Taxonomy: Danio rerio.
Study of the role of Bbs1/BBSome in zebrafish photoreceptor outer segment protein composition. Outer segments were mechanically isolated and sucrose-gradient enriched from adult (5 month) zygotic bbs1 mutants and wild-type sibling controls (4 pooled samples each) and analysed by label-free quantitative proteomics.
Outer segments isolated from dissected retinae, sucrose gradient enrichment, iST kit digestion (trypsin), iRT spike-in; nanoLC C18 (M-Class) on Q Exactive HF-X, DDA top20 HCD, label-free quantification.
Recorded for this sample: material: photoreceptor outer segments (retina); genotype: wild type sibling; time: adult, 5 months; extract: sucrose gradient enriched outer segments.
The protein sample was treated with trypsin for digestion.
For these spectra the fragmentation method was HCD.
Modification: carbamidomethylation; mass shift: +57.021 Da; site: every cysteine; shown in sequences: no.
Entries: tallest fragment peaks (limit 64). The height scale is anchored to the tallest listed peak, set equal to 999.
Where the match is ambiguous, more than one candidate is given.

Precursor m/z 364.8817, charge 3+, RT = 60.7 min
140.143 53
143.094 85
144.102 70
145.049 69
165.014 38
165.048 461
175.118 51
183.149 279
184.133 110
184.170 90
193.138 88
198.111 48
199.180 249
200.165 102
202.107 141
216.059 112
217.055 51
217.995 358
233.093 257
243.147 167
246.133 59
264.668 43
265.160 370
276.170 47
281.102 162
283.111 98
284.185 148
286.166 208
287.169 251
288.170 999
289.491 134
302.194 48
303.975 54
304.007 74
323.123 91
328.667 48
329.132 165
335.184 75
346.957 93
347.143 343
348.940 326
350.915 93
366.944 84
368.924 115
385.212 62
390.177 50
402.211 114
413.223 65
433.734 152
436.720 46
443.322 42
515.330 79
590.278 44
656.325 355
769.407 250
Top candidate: ILPLGWHTR [0.99]
Modified residues: none | Chemical formula: C52H81N15O11 | Calculated monoisotopic mass: 1091.6240 Da | Share of listed intensity explained: 18% | Organism: Danio rerio | Stretches of unproven order: G5-W6
Labelled peaks: 656.325 y5, 769.407 y6, 199.180 a2, 433.734 y7++, 289.491 y7+++, 413.223 y3, 385.212 y6++, 175.118 y1, 328.667 y5++, 198.111 y3-H2O++, 276.170 y2